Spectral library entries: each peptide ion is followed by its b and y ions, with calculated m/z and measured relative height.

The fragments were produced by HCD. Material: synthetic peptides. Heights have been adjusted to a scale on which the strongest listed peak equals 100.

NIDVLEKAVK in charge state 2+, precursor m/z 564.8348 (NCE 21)
901.535/100.0% [y8] 555.314/64.3% [b5] 228.134/42.8% [b2] 687.440/23.2% [y6] 451.271/17.9% [y8²⁺] 343.161/16.1% [b3] 786.508/16.1% [y7] 982.557/16.1% [b9]
147.113/14.3% [y1] 507.813/14.3% [y9²⁺] 445.313/10.7% [y4] 574.356/10.7% [y5] 442.230/8.9% [b4] 684.356/7.1% [b6] 883.488/7.1% [b8] 246.181/5.4% [y2]
317.218/3.6% [y3]

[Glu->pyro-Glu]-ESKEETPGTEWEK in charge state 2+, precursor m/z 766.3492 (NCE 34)
846.399/100.0% [y7] 456.209/58.0% [b4] 462.235/46.0% [y3] 147.113/32.0% [y1] 276.155/25.0% [y2] 947.447/25.0% [y8] 585.251/23.0% [b5] 327.166/18.0% [b3]
686.299/15.0% [b6] 1076.490/13.0% [y9] 749.346/12.0% [y6] 591.277/11.0% [y4] 1205.532/9.0% [y10] 692.325/7.0% [y5] 1070.464/6.0% [b10] 667.317/4.0% [y11²⁺]
199.071/3.0% [b2] 783.352/3.0% [b7] 423.703/2.0% [y7²⁺] 840.373/2.0% [b8] 941.421/2.0% [b9] 1256.543/2.0% [b11] 1385.586/2.0% [b12] 471.214/1.0% [b9²⁺]

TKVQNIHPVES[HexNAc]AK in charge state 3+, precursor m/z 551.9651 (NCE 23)
712.873/100.0% [y11²⁺] 230.150/38.0% [b2] 411.235/28.0% [b7²⁺] 821.463/27.0% [b7] 417.216/24.0% [y6²⁺] 833.425/21.0% [y6] 663.338/17.0% [y10²⁺] 329.218/13.0% [b3]
684.404/11.0% [b6] 485.746/5.0% [y7²⁺] 599.309/5.0% [y9²⁺] 571.320/4.0% [b5] 573.817/3.0% [b10²⁺] 457.277/2.0% [b4] 147.113/1.0% [y1] 637.304/1.0% [y4]
1146.627/1.0% [b10]

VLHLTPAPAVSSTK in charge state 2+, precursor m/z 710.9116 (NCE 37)
350.219/100.0% [b3] 689.383/56.0% [y7] 857.473/53.0% [y9] 422.225/29.0% [y4] 958.520/29.0% [y10] 147.113/21.0% [y1] 463.303/15.0% [b4] 521.293/14.0% [y5]
248.160/13.0% [y2] 1071.604/12.0% [y11] 335.193/11.0% [y3] 564.350/10.0% [b5] 760.420/8.0% [y8] 604.835/6.0% [y12²⁺] 732.440/6.0% [b7] 592.330/5.0% [y6]
900.530/4.0% [b9] 415.250/3.0% [b8²⁺] 213.160/2.0% [b2]

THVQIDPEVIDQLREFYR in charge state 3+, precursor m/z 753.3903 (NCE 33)
782.910/100.0% [y12²⁺] 239.114/47.0% [b2] 1010.529/29.0% [y16²⁺] 338.182/20.0% [y2] 960.994/18.0% [y15²⁺] 1011.537/16.0% [y7] 506.272/15.0% [y7²⁺] 896.965/10.0% [y14²⁺]
840.423/9.0% [y13²⁺] 466.241/6.0% [b4] 175.119/5.0% [y1] 669.862/4.0% [y10²⁺] 694.352/4.0% [b6] 485.251/3.0% [y3] 579.325/2.0% [b5] 614.293/1.0% [y4]
744.888/1.0% [b13²⁺] 920.447/1.0% [b8]